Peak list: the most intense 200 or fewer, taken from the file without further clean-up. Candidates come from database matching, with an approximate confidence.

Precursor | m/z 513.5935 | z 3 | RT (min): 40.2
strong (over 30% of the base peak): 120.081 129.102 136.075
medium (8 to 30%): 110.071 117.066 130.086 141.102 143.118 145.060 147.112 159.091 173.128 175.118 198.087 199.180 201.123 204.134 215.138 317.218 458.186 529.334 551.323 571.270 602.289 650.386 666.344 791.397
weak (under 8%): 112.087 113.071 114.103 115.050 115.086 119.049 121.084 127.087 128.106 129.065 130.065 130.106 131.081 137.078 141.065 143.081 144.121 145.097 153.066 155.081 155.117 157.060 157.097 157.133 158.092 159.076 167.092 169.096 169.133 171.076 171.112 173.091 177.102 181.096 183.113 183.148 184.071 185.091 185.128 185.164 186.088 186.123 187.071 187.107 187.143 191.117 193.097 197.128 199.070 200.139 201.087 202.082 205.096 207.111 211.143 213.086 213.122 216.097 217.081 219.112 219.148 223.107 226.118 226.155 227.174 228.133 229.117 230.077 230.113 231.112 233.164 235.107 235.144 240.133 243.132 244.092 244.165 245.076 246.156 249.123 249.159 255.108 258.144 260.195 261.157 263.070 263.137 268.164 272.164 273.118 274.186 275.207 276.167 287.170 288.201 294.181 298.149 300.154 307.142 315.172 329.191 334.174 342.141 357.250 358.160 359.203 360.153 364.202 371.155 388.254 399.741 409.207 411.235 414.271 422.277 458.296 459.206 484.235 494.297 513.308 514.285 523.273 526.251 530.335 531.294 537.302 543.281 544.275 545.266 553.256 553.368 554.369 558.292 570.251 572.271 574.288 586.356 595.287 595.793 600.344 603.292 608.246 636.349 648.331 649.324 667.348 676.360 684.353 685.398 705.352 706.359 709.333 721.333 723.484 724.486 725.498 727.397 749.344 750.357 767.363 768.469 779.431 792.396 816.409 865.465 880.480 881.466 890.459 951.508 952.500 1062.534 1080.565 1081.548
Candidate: SGGSAVEATLEDFKK (secure, 99%)
Modified residues: none | Elemental formula: C66H107N17O25 | Calculated monoisotopic mass: 1537.7624 Da | Cleavages seen: 12 of 14 | Protein match: Plus3 domain-containing protein (PHATRDRAFT_38931, B7G787) | Protein positions: 624-638 | Measured neutral mass: 1537.759 Da | Residues the ladder does not order: S1-G2, S4-A5
Peak labels: 147.11 [y1], 275.21 [y2], 422.28 [y3], 537.30 [y4], 666.34 [y5], 779.43 [y6], 880.48 [y7], 951.51 [y8], 1080.57 [y9], 145.06 [b2], 202.08 [b3], 360.15 [b5], 129.10 [y1-H2O], 130.09 [y1-NH3], 648.33 [y5-H2O], 649.32 [y5-NH3], 1062.53 [y9-H2O], 184.07 [b3-H2O], 342.14 [b5-H2O], 570.25 [b7-H2O], 117.07 [a2], 198.09 [int. GSA-H2O], 216.10 [int. GSA], 240.13 [int. SAV-H2O], 258.14 [int. SAV], 273.12 [int. GGSA], 300.15 [int. AVE], 358.16 [int. LED], 459.21 [int. TLED], 120.08 [imm F], 121.08 [imm F 13C], 130.11 [y1-H2O 13C], 667.35 [y5 13C]

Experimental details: Species sampled: Phaeodactylum tricornutum. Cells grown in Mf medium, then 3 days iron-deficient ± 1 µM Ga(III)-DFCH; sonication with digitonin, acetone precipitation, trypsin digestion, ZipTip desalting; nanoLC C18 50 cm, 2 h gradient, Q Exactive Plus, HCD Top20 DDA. Cleaved with trypsin. Recorded on Q Exactive Plus.